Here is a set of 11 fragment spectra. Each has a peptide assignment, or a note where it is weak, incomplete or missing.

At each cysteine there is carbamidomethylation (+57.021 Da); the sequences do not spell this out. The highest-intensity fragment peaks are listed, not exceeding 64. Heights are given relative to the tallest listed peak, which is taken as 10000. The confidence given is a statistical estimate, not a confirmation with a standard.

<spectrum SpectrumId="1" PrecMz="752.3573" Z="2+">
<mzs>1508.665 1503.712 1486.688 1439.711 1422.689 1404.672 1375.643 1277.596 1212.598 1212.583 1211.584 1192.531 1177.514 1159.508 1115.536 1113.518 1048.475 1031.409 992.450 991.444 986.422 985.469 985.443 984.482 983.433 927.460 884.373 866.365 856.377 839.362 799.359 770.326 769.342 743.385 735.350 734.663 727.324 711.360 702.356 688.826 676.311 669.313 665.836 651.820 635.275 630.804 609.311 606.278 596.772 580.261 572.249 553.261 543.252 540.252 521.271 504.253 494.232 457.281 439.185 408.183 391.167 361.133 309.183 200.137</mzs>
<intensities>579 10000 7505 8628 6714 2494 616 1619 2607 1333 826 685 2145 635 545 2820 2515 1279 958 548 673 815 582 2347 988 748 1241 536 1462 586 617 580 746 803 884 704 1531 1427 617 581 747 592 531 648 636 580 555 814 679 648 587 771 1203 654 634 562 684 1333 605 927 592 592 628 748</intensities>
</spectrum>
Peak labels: a2 200.137 | y3-NH3 391.167 | y3 408.183 | y4-NH3 504.253 | y4 521.271 | b6-NH3 553.261 | y10-H2O 2+ 580.261 | a8 856.377 | b8-H2O 866.365 | b8 884.373 | b9 983.433 | y8 991.444 | y9 1048.475 | y10-H2O 1159.508 | y10 1177.514 | b11-H2O 1192.531 | y11-CH4SO 1212.583 | y12 1375.643
Ranked matches:
#1 QVVEGGYEVLNM[Oxidation]K and a sodium ion in place of a proton (+21.982 Da), position not fixed by the fragments (fairly confident, 90%)

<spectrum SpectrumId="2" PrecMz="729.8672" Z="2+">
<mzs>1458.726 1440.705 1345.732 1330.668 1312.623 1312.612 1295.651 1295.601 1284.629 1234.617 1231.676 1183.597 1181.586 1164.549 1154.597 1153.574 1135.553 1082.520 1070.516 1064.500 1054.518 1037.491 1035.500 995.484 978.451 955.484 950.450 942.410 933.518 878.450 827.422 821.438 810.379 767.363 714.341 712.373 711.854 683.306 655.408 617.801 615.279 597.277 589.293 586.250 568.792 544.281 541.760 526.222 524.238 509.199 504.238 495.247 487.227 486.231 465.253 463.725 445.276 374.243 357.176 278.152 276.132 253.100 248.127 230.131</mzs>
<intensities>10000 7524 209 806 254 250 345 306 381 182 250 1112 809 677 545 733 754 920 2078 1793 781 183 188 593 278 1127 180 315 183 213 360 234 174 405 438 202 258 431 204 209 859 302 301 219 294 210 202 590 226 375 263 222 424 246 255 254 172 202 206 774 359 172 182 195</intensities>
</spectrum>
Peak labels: b2 276.132 | y2 278.152 | internal IDQ 357.176 | b4-H2O 486.231 | b4-NH3 487.227 | b4 504.238 | y5-H2O 597.277 | y5 615.279 | y6 714.341 | y7 827.422 | y8 955.484 | b8-NH3 978.451 | b8 995.484 | a9 1054.518 | b9-H2O 1064.500 | y9 1070.516 | b9 1082.520 | b10-NH3 1164.549 | b10 1181.586 | y10 1183.597 | a11 1284.629 | b11-NH3 1295.601 | b11 1312.623 | y11 1330.668 | prec 1458.726
Ranked matches:
#1 QFIDQLVESVMK, carrying a sodium ion in place of a proton (+21.982 Da) at an undetermined site (fairly confident, 90%)

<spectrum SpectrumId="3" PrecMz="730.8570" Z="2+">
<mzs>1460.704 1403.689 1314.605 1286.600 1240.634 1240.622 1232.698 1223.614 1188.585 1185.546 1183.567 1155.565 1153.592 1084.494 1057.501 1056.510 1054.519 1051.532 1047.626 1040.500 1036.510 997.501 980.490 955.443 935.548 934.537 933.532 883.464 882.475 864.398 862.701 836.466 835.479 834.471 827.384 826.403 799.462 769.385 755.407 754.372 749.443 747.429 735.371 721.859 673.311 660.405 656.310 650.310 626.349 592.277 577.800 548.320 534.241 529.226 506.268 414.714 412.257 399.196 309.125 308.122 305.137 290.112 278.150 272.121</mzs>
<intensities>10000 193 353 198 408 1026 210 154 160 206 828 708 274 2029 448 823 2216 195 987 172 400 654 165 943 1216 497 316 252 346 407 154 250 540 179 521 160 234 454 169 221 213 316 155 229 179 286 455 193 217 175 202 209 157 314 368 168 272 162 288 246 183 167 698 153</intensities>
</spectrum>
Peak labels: none made
Ranked matches: no peptide assigned

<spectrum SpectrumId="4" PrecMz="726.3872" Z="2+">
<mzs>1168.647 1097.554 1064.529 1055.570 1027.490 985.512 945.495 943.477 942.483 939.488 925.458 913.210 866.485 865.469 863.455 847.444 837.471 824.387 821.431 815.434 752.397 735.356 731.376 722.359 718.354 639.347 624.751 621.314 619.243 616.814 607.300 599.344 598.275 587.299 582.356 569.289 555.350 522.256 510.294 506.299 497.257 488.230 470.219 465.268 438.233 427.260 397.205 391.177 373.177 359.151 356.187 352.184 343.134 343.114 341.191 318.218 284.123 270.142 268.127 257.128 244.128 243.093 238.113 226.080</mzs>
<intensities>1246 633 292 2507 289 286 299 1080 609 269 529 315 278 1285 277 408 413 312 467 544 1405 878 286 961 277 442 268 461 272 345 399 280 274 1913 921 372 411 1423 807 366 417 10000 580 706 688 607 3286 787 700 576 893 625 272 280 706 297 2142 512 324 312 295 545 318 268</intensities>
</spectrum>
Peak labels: y2-H2O 244.128 | b2 284.123 | y3-H2O 373.177 | y3 391.177 | b3 397.205 | y4-H2O 470.219 | y4 488.230 | b4 510.294 | y5-H2O 569.289 | y5 587.299 | b5-NH3 621.314 | b6-NH3 735.356 | b6 752.397 | a7 837.471 | b7 865.469 | y8-NH3 925.458 | y8 942.483 | y9 1055.570 | y10 1168.647
Ranked matches:
#1 [Delta:H(2)C(2)]-EQLIQNLVPEDK (fairly confident, 90%)
Calculated monoisotopic mass: 1450.7668 Da
Precursor mass error: -4.8 ppm
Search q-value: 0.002

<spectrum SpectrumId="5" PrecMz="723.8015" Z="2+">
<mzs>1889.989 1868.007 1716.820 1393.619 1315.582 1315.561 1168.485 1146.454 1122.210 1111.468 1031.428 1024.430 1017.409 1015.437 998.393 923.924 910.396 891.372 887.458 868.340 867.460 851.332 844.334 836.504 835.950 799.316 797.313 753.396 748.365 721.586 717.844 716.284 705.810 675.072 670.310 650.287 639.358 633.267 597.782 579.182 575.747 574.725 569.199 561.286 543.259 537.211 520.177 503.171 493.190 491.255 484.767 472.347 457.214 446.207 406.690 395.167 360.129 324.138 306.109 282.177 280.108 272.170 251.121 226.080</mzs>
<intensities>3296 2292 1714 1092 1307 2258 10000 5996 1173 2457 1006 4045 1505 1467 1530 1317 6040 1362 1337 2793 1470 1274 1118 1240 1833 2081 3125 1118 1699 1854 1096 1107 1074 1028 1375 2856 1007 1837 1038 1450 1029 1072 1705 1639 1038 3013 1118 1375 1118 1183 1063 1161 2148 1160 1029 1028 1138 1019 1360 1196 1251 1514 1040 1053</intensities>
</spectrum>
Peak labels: a2 251.121 | b5-NH3 520.177 | b5 537.211 | y5 569.199 | b6-NH3 633.267 | b6 650.287 | y7 797.313 | y8 910.396 | y9 1024.430 | y10 1111.468 | b10 1146.454 | y11 1168.485 | y12 1315.561
Ranked matches:
#1 MFGSNLDLMDPGQ with a sodium ion in place of a proton (+21.982 Da) (unlocalised) (fairly confident, 90%)

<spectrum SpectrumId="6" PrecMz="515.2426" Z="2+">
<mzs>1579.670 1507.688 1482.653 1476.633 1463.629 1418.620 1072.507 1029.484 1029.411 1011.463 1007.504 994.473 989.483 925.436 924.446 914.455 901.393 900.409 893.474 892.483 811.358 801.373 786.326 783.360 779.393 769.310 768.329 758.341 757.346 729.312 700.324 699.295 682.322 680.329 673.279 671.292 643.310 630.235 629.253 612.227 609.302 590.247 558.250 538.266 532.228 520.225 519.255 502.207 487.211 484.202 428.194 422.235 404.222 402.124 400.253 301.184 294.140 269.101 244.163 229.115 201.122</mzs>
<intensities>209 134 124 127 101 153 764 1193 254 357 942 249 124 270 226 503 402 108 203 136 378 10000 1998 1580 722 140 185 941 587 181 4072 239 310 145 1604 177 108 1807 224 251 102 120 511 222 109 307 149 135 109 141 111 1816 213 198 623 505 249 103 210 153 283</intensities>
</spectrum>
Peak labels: a2 201.122 | b2 229.115 | y2 244.163 | y3 301.184 | y4 400.253 | internal TYD[Cation:Na] 402.124 | y5-H2O 519.255 | b5-H2O 612.227 | b5 630.235 | y6-H2O 682.322 | y6 700.324 | b6 729.312 | y7-H2O 783.360 | b7 786.326 | y7 801.373 | y8 914.455 | prec 1029.484
Ranked matches:
#1 DLTYDVGPK and a sodium ion in place of a proton (+21.982 Da), position not fixed by the fragments (fairly confident, 90%)

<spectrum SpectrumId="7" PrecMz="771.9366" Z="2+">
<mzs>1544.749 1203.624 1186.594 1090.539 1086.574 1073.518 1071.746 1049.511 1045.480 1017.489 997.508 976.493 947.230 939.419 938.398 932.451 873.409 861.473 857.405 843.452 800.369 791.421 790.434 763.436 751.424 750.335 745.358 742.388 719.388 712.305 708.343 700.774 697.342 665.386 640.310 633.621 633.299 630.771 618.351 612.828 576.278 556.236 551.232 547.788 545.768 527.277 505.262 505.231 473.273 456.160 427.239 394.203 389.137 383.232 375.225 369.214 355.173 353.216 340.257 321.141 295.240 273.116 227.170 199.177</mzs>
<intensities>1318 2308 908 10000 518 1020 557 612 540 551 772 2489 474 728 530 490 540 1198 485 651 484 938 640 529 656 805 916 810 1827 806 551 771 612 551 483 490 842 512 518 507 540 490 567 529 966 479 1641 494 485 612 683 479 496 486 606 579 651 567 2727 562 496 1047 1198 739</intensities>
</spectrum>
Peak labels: a2 199.177 | b3 340.257 | y5 505.262 | y11 2+ 545.768 | y6 618.351 | b6-NH3 665.386 | y7 719.388 | prec-NH3 2+ 763.436 | y8 790.434 | y9-H2O 843.452 | y9 861.473 | y10 976.493 | y11-NH3 1073.518 | y11 1090.539 | y12-NH3 1186.594 | y12 1203.624
Ranked matches:
#1 LLLINN[Deamidated]AATLGDVSK (confident, 99%)
Calculated monoisotopic mass: 1541.8665 Da
Precursor mass error: -5.1 ppm
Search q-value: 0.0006

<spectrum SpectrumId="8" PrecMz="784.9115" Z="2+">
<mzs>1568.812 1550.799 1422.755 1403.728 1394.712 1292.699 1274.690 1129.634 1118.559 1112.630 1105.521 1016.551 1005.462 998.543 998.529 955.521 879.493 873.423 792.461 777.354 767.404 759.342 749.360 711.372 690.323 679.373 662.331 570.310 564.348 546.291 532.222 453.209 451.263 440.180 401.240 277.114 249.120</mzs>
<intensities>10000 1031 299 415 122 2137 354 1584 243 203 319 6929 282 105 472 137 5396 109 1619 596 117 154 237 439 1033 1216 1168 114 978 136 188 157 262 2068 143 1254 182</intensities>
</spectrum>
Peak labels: a2 249.120 | b2 277.114 | b3 440.180 | y3 451.263 | internal HSLD 453.209 | y4 564.348 | a5 662.331 | y5 679.373 | b5 690.323 | y11 2+ 711.372 | a6 749.360 | b6-H2O 759.342 | b6 777.354 | y6 792.461 | y7 879.493 | y8-H2O 998.543 | b8 1005.462 | y8 1016.551 | b9 1118.559 | y9 1129.634 | y10-H2O 1274.690 | y10 1292.699 | b11 1394.712 | y11-H2O 1403.728 | prec 1568.812
Ranked matches:
#1 FEYLHSLDLIYR (confident, 99%)
Calculated monoisotopic mass: 1567.8035 Da
Precursor mass error: +3.2 ppm
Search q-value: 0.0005

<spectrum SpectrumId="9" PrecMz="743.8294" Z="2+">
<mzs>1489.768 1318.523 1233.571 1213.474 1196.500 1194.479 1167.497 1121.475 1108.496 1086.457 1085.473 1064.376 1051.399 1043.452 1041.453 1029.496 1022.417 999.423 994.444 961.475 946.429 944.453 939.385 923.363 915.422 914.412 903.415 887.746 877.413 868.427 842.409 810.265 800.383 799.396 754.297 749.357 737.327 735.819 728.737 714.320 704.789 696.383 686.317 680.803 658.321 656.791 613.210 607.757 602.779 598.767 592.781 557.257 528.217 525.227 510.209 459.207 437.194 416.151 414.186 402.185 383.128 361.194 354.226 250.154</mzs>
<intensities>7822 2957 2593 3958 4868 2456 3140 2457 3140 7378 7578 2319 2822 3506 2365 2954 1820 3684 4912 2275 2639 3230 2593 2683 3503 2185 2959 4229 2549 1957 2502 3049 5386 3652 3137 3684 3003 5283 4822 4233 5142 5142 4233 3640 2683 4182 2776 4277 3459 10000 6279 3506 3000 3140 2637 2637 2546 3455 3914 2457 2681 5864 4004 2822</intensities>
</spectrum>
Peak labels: b3 402.185 | b4 459.207 | y10-NH3 2+ 598.767 | y6 799.396 | b10-H2O 1194.479
Ranked matches:
#1 CLQGNN[Deamidated]NCHIQK (tentative, 50%)
#2 CLQGNNN[Deamidated]CHIQK (doubtful, 5%)
#3 CLQGNNNCHIQ[Deamidated]K (doubtful, 5%)
Same sequence; the site is what is uncertain.

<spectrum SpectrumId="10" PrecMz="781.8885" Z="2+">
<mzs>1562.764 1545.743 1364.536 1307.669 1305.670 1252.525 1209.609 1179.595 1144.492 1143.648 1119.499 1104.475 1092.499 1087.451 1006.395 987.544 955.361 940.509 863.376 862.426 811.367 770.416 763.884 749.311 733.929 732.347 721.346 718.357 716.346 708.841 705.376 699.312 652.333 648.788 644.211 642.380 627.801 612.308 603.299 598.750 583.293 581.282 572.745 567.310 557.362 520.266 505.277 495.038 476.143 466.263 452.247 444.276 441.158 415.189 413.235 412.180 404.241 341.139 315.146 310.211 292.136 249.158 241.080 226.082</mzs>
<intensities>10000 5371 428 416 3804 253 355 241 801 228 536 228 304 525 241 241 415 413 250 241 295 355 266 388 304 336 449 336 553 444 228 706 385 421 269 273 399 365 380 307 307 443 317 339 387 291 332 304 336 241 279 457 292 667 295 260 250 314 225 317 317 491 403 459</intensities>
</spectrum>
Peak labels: none made
Ranked matches: no confident match

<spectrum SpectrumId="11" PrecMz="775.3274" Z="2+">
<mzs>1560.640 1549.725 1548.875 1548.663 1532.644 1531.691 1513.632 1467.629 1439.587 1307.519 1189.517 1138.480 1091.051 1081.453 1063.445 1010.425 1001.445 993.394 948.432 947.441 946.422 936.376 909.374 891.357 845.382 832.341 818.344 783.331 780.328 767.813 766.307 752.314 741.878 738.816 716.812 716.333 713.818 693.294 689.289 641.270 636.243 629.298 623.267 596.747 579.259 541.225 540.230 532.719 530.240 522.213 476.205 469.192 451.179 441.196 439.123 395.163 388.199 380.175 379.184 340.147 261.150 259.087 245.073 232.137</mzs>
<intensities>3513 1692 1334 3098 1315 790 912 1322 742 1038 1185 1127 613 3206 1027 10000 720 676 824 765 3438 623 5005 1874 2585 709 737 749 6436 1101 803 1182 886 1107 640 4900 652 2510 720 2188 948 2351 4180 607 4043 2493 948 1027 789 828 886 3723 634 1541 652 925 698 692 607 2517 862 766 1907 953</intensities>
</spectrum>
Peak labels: y2 232.137 | b3-H2O 340.147 | a4 441.196 | b4-H2O 451.179 | b4 469.192 | b5-H2O 522.213 | y10-NH3 2+ 532.719 | b5 540.230 | y10 2+ 541.225 | y5 579.259 | y11 2+ 596.747 | b6-H2O 623.267 | y6-CH4SO 629.298 | b6 641.270 | y6 693.294 | y7-CH4SO 716.333 | b7-H2O 752.314 | prec-H2O 2+ 766.307 | y7 780.328 | y8-H2O 891.357 | y8 909.374 | y9-CH4SO 946.422 | y9-NH3 993.394 | y9 1010.425 | y10-H2O 1063.445 | y10 1081.453 | y12 1307.519
Ranked matches:
#1 ELDE[Dehydrated]ATESNEAM[Oxidation]GR (tentative, 60%)
#2 ELD[Dehydrated]EATESNEAM[Oxidation]GR (doubtful, 20%)
#3 E[Dehydrated]LDEATESNEAM[Oxidation]GR (doubtful, 10%)
Same sequence; the site is what is uncertain.

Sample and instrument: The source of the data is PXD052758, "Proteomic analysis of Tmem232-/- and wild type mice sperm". Material from Mus musculus was analysed. The study asks how loss of the transmembrane protein TMEM232 causes immotile, malformed sperm and male infertility in mice. Sperm from caudal epididymides of three Tmem232 knockout and three wild-type adult mice were compared by TMT-labelled quantitative proteomics. Peptides were produced with trypsin as the protease. Spectrometer: timsTOF Pro. Fragment peaks have been charge-reduced to 1+ wherever their charge could be determined.